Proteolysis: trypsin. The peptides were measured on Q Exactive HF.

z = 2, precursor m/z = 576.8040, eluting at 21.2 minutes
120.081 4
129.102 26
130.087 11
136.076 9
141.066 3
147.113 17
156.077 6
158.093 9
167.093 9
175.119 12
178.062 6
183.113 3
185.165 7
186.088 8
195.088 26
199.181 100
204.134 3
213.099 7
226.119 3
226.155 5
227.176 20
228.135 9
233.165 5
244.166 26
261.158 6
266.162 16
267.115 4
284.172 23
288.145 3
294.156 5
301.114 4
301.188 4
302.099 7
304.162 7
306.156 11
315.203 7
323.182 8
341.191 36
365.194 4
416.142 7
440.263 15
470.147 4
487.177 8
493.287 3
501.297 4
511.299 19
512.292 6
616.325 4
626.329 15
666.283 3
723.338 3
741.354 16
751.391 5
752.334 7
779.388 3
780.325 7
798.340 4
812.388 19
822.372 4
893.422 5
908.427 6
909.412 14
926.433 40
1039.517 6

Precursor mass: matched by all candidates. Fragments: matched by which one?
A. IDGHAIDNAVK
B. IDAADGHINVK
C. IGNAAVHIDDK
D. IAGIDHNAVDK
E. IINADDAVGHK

Answer: E
Matched ions (b and y): 3 for A, 2 for B, 2 for C, 3 for D and 11 for E.

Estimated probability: 99%
Annotation: 147.113 [y1], 284.172 [y2], 341.191 [y3], 440.263 [y4], 511.299 [y5], 626.329 [y6], 741.354 [y7], 812.388 [y8], 926.433 [y9], 1039.517 [y10], 227.176 [b2], 129.102 [y1-H2O], 130.087 [y1-NH3], 266.162 [y2-H2O], 323.182 [y3-H2O], 723.338 [y7-H2O], 908.427 [y9-H2O], 909.412 [y9-NH3], 199.181 [a2], 158.093 [int NA-CO], 167.093 [int GH-CO], 186.088 [int NA], 195.088 [int GH], 228.135 [int IN], 294.156 [int VGH], 301.114 [int NAD], 302.099 [int ADD], 365.194 [int AVGH], 416.142 [int NADD]